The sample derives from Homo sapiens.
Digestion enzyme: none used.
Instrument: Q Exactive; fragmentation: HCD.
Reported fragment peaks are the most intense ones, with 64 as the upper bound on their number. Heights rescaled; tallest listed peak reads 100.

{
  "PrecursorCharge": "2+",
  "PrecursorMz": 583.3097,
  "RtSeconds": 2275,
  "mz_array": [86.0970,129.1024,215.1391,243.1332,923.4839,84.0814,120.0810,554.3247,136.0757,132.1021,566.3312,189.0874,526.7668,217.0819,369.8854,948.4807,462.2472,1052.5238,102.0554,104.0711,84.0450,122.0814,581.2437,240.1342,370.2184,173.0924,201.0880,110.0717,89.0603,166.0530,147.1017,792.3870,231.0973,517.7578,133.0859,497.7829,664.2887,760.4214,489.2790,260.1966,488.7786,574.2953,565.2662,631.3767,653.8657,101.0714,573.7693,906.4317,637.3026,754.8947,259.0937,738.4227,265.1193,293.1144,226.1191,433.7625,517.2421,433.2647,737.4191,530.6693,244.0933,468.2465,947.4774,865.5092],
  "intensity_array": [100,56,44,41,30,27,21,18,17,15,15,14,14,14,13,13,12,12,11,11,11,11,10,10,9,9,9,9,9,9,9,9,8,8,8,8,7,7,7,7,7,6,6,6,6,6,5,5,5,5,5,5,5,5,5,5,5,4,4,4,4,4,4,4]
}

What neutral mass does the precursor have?
First m/z − 1.00728, then × 2: 1164.605 Da.

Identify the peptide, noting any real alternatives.
IEYENKEKL
Chance of being right: 0.99

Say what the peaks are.
84.0450 [immonium E-H2O]; 84.0814 [immonium K-NH3]; 86.0970 [immonium L/I]; 102.0554 [immonium E]; 132.1021 [y1]; 136.0757 [immonium Y]; 215.1391 [a2]; 243.1332 [b2]; 244.0933 [internal EN]; 260.1966 [y2]; 265.1193 [internal EY-CO]; 293.1144 [internal EY]; 462.2472 [y7^2]; 517.7578 [b8^2]; 526.7668 [y8^2]; 631.3767 [y5]; 760.4214 [y6]; 923.4839 [y7]; 1052.5238 [y8]

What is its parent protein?
Reticulon-4 (RTN4, Q9NQC3), residues 780 to 788.

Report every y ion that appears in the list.
y1, y2, y5, y6, y7 and y8.

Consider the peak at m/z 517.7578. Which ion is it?
Ion: b8^2. m/z: 517.7578. Corresponds to the first 8 residues (IEYENKEK), charge 2+.

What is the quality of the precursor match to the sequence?
m/z (calc) = 583.3086; error = +1.9 ppm.